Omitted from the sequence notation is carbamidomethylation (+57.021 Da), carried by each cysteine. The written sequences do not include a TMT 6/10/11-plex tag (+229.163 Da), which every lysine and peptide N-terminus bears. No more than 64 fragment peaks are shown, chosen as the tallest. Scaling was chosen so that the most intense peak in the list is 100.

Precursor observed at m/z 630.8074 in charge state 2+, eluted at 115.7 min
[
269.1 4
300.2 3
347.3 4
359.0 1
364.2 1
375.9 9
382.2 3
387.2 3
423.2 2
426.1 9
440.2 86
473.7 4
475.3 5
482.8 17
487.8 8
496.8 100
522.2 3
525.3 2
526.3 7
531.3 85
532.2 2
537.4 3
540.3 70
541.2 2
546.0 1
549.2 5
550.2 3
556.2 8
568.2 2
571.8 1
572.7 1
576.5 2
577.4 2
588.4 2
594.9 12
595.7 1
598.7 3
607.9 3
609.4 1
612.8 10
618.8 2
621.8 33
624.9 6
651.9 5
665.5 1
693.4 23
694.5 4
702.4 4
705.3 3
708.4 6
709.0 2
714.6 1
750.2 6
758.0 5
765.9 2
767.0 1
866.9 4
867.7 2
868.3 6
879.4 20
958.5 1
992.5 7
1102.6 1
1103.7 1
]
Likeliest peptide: YYHGELSY
Reliability: 99%
Modifications: only the fixed ones
Chemical formula: C57[13C]4H82N11[15N]O17
Calculated mass: 1259.6025 Da
Mass error: -1.8 ppm
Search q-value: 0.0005
Source protein: Cathepsin D (Ctsd, P24268)
Species: Rattus norvegicus
Peak labels: b6²⁺ (496.8) | b5²⁺ (440.2) | b7-H2O²⁺ (531.3) | b7²⁺ (540.3) | precursor-H2O²⁺ (621.8) | b3 (693.4) | b5 (879.4) | b4²⁺ (375.9) | b2 (556.2) | b6 (992.5) | b4 (750.2) | y7 (868.3) | y2 (269.1) | b3 M+1 (694.5) | y6 (705.3) | y3 (382.2) | y5 (568.2)

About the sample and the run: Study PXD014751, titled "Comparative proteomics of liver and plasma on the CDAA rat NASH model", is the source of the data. In terms of species, the sample is from Rattus norvegicus. Experimental condition: strain: Han Wistar (RjHan:WI); time: 12 weeks on diet; diet: CDAA and CSAA animals mixed in one TMT plex. Peptides were produced with trypsin as the protease. Instrument = Orbitrap Fusion Lumos; fragmentation = CID. Low-resolution MS/MS; allow 0.5 m/z on fragment masses.